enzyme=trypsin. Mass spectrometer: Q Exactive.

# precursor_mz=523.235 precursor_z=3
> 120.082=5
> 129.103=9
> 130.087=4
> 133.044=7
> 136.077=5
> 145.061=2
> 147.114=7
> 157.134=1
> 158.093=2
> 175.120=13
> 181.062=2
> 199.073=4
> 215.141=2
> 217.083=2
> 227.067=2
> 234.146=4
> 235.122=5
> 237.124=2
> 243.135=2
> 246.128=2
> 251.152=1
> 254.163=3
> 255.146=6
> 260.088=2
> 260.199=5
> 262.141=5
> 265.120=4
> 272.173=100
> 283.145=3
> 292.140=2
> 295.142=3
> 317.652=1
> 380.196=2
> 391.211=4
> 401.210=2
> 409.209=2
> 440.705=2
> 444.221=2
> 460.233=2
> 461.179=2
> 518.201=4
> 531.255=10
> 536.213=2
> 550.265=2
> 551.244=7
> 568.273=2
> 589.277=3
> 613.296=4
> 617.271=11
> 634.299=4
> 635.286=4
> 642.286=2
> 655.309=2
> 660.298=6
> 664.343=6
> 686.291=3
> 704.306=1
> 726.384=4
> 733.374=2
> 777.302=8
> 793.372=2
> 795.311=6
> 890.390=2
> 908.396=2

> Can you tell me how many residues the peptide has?
Number of residues: 14.

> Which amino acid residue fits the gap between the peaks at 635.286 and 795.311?
That is a gap of 160.025, so it matches cysteine (C) with carbamidomethylation (residue mass 160.031).

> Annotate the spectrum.
175.120	y1
272.173	y2
444.221	y4
531.255	y5
660.298	y6
536.213	b5
635.286	b6
795.311	b7
908.396	b8
158.093	y1-NH3
254.163	y2-H2O
255.146	y2-NH3
642.286	y6-H2O
227.067	b2-H2O
461.179	b4-H2O
518.201	b5-H2O
617.271	b6-H2O
777.302	b7-H2O
890.390	b8-H2O
217.083	a2
145.061	int(SG)
215.141	int(LE-CO)
235.122	int(PH)
243.135	int(LE)
260.088	int(SGD)
292.140	int(PHG)
391.211	int(PHGV)
551.244	int(PHGVC[Carbamidomethyl])
133.044	imm(C(cam))

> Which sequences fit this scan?
EDPHGVC[Carbamidomethyl]LESGDPR [99%]

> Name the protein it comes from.
Phosphomevalonate kinase, peroxisomal (PMK, Q9C6T1), residues 478 to 491; it is shared, with other genes numbering 5.

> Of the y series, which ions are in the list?
y1, y2, y4, y5 and y6.

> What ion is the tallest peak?
The identity of the m/z 272.173 peak is y2: the last 2 residues (PR), charge 1+.

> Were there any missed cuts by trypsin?
Missed cleavages: none.